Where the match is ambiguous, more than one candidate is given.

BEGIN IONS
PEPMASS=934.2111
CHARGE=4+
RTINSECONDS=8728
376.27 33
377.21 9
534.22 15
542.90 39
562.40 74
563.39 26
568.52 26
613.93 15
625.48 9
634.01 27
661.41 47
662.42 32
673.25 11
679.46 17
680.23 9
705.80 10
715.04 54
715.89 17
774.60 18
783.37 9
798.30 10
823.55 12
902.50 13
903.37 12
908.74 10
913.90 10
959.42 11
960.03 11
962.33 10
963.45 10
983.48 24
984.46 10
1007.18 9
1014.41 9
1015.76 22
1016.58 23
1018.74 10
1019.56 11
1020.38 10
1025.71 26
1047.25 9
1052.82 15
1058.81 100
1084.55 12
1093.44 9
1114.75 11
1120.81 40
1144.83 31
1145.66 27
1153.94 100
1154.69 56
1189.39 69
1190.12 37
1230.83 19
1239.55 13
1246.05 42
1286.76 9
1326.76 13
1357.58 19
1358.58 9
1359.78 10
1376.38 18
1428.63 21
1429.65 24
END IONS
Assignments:
y(1)+	376.27
y(2)+	562.40
y(3)+	661.41
y(4)+	774.60
y(6)+	1016.58
y(17)++	1153.94
y(18)++	1189.39
y(19)++	1246.05
y(21)++	1376.38
b(4)+	798.30
b(6)+	983.48
b(7)+	1084.55
b(7)++	542.90
b(9)+	1357.58
b(10)+	1428.63
b(10)++	715.04
b(14)++	959.42
b(15)++	1015.76
b(21)++	1359.78
y(9)-H2O+	1326.76
b(20)-H2O++	1286.76
y(5)+ or b(13)++	902.50
y(7)+ or y(17)-H2O++	1144.83
y(1)+ M+1	377.21
y(2)+ M+1	563.39
b(6)+ M+1	984.46
b(9)+ M+1	1358.58
Best hit: (tmt)-YMNC(cam)GQTC(cam)IAPDYILC(cam)EASLQNQIVWK(tmt)
Chance of being right: 99%
Chemical formula: C158[13C]8H259N39[15N]2O48S4
Calculated mass: 3732.8178 Da
Precursor error: -0.7 ppm
Share of listed intensity explained: 52%
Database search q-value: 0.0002
Source protein: Aldehyde dehydrogenase family 3 member A2 (ALDH3A2, P51648)
Residues: 234-260
Protein's organism: Homo sapiens
Neutral mass: 3732.815 Da
Order not shown by the fragments: Y1-C4, G5-Q6, P11-I14, C16-Q21, N22-Q23

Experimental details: The sample derives from Homo sapiens. Sample details: fraction: 17. Digestion: trypsin. Data were collected with CID fragmentation on Orbitrap Fusion Lumos. Fragment m/z values are accurate only to about 0.5.